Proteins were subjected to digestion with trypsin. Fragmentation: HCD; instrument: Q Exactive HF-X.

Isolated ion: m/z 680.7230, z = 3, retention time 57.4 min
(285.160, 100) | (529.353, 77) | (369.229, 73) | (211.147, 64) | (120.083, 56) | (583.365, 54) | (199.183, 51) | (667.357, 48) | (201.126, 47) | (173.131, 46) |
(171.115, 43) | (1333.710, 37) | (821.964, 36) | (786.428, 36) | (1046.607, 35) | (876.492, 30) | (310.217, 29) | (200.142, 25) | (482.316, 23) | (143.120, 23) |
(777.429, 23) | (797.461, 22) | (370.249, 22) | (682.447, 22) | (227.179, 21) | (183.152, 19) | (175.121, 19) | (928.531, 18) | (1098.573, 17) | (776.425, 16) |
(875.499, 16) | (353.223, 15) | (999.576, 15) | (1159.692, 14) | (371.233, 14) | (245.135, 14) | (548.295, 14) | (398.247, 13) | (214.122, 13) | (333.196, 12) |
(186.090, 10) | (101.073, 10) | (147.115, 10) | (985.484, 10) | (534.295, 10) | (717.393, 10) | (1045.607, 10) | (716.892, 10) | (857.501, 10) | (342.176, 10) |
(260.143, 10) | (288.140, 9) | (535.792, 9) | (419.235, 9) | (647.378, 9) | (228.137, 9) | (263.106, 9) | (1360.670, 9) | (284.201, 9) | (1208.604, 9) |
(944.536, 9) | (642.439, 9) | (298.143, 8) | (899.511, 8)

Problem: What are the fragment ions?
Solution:
- 101.073: Imm-Q
- 143.120: a2+
- 147.115: y1+
- 171.115: b2+
- 285.160: b3+
- 298.143: internal PEA
- 310.217: internal PLV
- 333.196: y2+
- 370.249: a4+
- 398.247: b4+
- 667.357: y11++
- 716.892: y12++
- 717.393: y12++ iso1
- 786.428: y6+
- 821.964: y14++
- 899.511: y7+
- 1333.710: y11+

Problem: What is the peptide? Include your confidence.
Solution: VANLPLVPEAHIPDQLWK (prob. 99%)
Likely interfering peptide: LGFGVTHSEGLFDVTIPPR (3+), giving y1+ 175.121, y3+ 369.229, y4+ 482.316, y5+ 583.365, y7+ 797.461, y8+ 944.536, b10+ 985.484, b11+ 1098.573, b13+ 1360.670